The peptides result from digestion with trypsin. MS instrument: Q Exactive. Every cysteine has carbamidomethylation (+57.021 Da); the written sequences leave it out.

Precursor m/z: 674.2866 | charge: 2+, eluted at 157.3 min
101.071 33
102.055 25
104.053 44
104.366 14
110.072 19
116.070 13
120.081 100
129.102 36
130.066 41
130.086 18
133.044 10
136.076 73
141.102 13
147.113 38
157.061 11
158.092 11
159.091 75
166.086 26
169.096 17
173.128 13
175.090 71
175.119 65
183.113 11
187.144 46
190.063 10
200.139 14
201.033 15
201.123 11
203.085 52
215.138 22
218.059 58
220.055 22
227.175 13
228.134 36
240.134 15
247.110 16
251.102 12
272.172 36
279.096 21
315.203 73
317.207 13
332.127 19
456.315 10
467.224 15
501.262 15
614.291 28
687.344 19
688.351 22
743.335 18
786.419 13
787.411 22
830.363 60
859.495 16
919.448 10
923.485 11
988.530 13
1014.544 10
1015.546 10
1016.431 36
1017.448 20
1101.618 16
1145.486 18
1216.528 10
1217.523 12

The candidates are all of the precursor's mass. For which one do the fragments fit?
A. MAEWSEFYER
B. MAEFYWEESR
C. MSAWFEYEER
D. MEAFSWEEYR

A, i.e. MAEWSEFYER. b and y ions matched to peaks: 9 for A, 6 for B, 2 for C and 5 for D.

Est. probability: 99%
Peak labels: 175.119 [y1] | 467.224 [y3] | 614.291 [y4] | 743.335 [y5] | 830.363 [y6] | 1145.486 [y8] | 1216.528 [y9] | 203.085 [b2] | 332.127 [b3] | 158.092 [y1-NH3] | 175.090 [a2] | 102.055 [immonium E] | 104.053 [immonium M] | 120.081 [immonium F] | 136.076 [immonium Y] | 159.091 [immonium W] | 1217.523 [y9 13C]